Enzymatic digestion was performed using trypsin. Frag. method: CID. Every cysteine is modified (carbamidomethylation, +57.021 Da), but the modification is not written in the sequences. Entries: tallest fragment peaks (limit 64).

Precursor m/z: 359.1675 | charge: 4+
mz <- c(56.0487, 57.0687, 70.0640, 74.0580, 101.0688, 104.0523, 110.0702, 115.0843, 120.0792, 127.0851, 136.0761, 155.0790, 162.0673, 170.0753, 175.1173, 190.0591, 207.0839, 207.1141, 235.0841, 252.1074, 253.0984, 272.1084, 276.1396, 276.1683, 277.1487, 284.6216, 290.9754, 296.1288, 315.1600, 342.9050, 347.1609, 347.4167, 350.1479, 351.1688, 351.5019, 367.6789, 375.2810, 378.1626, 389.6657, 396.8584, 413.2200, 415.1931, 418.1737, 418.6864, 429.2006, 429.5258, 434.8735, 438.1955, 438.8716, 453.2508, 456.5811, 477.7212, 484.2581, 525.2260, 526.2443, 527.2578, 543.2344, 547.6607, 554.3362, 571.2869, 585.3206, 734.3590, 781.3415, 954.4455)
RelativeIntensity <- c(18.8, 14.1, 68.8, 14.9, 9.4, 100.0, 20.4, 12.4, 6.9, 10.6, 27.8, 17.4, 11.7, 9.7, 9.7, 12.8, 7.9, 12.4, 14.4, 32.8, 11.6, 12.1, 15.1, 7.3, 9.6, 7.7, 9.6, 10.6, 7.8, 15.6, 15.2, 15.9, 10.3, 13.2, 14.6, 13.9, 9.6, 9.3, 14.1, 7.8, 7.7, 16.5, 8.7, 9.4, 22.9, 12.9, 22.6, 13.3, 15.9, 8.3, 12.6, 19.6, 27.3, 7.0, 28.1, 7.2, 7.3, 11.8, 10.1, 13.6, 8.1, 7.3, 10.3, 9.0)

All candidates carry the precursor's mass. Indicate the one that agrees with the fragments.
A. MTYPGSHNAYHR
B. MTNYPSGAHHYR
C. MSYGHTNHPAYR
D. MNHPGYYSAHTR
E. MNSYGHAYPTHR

D
For the b and y ions, the match counts are 2 for A, 2 for B, 3 for C, 14 for D and 5 for E.

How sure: fairly high
Marked peaks: 70.06 = immonium P | 74.06 = immonium T | 104.05 = immonium M | 110.07 = immonium H | 127.09 = PG-CO internal | 136.08 = immonium Y | 155.08 = PG internal | 175.12 = y1 | 207.11 = y3^2 | 252.11 = NH internal | 276.17 = y2 | 277.15 = y5-H2O^2 | 351.17 = y9^3 | 351.50 = y9^3 iso1 | 367.68 = y6^2 | 396.86 = y10^3 | 413.22 = y3 | 434.87 = y11^3 | 477.72 = y8^2 | 484.26 = y4 | 526.24 = y9^2 | 571.29 = y5 | 734.36 = y6 | 954.45 = y8